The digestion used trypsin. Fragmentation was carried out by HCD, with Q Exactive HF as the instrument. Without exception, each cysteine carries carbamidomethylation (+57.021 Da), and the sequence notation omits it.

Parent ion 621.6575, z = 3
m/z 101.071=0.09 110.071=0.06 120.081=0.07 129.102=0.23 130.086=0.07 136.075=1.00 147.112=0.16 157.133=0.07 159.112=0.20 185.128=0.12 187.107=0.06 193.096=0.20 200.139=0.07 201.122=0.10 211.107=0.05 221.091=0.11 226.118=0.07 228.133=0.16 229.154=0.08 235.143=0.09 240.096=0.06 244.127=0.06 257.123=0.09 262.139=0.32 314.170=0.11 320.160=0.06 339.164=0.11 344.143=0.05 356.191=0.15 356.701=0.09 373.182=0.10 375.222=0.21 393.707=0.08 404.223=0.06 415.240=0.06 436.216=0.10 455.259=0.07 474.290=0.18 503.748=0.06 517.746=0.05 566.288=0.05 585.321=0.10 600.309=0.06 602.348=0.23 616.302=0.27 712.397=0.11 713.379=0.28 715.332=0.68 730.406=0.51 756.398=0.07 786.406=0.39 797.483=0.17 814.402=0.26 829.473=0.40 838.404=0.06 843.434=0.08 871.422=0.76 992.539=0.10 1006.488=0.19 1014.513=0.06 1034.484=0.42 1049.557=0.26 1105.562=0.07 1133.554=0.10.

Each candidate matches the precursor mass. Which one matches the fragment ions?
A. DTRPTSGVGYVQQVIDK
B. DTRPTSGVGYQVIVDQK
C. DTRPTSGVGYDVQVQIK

A, peptide DTRPTSGVGYVQQVIDK. A count of matched b and y ions gives 18 for A, 13 for B and 12 for C.

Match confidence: almost certain
Fragment ions:
147.112  y1
262.139  y2
375.222  y3
474.290  y4
602.348  y5
730.406  y6
829.473  y7
415.240  y7²⁺
992.539  y8
1049.557  y9
373.182  b3
715.332  b7
814.402  b8
871.422  b9
436.216  b9²⁺
1034.484  b10
517.746  b10²⁺
1133.554  b11
129.102  y1-H2O
130.086  y1-NH3
244.127  y2-H2O
585.321  y5-NH3
712.397  y6-H2O
713.379  y6-NH3
356.701  y6-H2O²⁺
786.406  a8
843.434  a9
1006.488  a10
1105.562  a11
193.096  internal GY-CO
200.139  internal VQ-CO
221.091  internal GY
228.133  internal VQ
257.123  internal QQ
320.160  internal VGY
356.191  internal VQQ
455.259  internal VQQV
101.071  Q immonium
136.075  Y immonium